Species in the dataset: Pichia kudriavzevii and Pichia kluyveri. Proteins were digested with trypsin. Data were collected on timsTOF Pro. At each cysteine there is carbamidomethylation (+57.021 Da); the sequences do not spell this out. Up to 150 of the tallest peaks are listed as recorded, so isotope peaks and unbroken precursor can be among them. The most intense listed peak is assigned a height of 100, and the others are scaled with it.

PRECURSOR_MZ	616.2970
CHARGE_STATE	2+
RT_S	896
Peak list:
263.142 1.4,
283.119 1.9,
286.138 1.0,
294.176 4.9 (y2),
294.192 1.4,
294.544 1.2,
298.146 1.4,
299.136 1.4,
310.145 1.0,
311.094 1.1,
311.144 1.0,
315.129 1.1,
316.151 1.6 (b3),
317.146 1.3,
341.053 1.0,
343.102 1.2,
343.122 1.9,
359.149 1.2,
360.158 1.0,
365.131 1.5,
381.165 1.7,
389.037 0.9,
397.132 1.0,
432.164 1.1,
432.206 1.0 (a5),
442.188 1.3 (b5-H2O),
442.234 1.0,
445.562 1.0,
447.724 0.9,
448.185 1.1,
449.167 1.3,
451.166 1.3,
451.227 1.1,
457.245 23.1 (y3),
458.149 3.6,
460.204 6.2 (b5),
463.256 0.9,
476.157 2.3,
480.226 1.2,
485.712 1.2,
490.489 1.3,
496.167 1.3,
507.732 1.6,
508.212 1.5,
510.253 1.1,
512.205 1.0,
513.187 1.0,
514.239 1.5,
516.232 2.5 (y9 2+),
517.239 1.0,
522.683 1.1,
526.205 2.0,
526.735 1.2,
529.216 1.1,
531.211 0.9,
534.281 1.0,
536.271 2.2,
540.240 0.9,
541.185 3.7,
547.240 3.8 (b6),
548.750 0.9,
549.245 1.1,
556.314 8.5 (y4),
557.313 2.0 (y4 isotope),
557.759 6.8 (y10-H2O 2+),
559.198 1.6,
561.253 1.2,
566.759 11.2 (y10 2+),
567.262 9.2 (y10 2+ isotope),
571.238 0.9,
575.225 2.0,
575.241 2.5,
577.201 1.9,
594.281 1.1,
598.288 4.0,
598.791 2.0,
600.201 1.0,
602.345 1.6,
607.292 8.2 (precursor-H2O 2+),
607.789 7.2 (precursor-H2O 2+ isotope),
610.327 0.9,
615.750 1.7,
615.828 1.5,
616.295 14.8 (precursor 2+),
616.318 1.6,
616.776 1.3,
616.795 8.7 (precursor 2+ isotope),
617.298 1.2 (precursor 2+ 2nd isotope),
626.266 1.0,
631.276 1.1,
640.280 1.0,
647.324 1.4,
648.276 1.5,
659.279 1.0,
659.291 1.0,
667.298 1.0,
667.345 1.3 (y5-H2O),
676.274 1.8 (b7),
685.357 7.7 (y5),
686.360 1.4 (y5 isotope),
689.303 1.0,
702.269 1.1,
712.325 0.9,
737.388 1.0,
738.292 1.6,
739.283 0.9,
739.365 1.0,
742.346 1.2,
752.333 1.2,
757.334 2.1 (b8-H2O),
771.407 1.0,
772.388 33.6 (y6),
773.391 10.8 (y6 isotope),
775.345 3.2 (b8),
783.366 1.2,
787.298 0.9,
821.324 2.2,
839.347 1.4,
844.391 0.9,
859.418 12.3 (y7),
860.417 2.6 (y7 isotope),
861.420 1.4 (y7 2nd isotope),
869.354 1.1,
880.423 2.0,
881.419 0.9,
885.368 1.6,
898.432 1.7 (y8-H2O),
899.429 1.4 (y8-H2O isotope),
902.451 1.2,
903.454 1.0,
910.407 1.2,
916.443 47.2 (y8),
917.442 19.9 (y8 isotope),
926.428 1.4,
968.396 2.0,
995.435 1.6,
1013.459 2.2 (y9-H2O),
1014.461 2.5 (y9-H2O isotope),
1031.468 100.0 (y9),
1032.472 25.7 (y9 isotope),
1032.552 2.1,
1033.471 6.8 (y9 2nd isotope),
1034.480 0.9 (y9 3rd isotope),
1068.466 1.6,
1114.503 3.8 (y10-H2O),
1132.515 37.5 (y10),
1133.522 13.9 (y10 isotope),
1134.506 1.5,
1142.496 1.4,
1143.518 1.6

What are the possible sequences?
1. VTDGSSEVYFK, near certain

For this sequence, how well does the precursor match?
By calculation the m/z is 616.2957, which means an error of +2.1 ppm.

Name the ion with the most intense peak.
That's y9 at m/z 1031.468, in other words the last 9 residues (DGSSEVYFK), charge 1+.

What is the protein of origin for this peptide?
SUMO family protein (DAPK24_003440, A0AAV5QX58, Pichia kluyveri), residues 19 to 29.

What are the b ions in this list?
b3, b5, b6, b7 and b8.